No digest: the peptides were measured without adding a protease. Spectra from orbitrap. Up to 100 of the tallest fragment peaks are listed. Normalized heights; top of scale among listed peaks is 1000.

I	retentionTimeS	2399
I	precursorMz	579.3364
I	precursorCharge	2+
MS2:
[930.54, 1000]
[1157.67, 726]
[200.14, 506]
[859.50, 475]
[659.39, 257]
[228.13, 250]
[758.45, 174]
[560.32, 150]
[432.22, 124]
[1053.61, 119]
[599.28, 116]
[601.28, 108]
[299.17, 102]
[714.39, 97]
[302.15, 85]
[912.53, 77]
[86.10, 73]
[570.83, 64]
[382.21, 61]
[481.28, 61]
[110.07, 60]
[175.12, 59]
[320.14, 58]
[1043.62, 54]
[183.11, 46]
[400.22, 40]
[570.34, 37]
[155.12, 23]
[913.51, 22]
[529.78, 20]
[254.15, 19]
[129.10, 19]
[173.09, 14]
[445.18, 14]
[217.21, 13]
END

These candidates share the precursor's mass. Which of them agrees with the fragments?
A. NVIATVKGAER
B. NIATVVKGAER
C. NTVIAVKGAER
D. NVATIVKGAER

Answer B: NIATVVKGAER. b and y ions matched in the spectrum: 5 for A, 11 for B, 5 for C and 5 for D.

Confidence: high, 99%
Fragment ions:
175.12 → y1
432.22 → y4
560.32 → y5
659.39 → y6
758.45 → y7
859.50 → y8
930.54 → y9
1043.62 → y10
228.13 → b2
299.17 → b3
400.22 → b4
912.53 → y9-H2O
913.51 → y9-NH3
382.21 → b4-H2O
481.28 → b5-H2O
200.14 → a2
570.34 → p-H2O^2+
570.83 → p-NH3^2+
1157.67 → p
173.09 → int AT
86.10 → imm(L/I)